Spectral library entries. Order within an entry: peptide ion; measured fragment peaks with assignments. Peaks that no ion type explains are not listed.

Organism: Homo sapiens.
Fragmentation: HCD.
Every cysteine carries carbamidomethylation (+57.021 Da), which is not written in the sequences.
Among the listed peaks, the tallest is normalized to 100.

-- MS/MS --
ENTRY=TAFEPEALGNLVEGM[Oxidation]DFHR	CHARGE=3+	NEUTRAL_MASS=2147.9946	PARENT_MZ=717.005
                      M/Z    relative abundance [%]                     label
                  102.055                         5                    imm. E
                  110.071                         5                    imm. H
                  120.081                       100                    imm. F
                  145.097                        55                        a2
                  173.092                        47                        b2
                  175.119                        27                        y1
                  199.107                        10                int. EP-CO
                  219.113                         6                   int. AF
                  227.102                        16                   int. EP
                  249.123                        22                int. FE-CO
                  263.068                        10        int. M[Oxidation]D
                  277.116                        35                   int. FE
                  298.137                        28                  int. PEA
                  320.159                        29                        b3
                  449.200                        14                        b4
                  459.247                         6                        y3
                  582.284                        10               int. PEALGN
                  637.298                         5                 y11-NH3++
                  645.791                        11                     y11++
                  702.332                        11                     y12++
                  737.857                        12                     y13++
                  778.330                        21                        y6
                  818.908                        20               y15-CH4SO++
                  842.399                         5                 y15-NH3++
                  843.376                        10                  y7-CH4SO
                  850.902                        42                     y15++
                  851.403                        53                y15++ iso1
                  907.369                        32                        y7
                  942.439                         6                  y8-CH4SO
                  989.427                         6                    y8-NH3
                 1006.426                        22                        y8
                 1290.565                        11                       y11
Confidence in the match: confident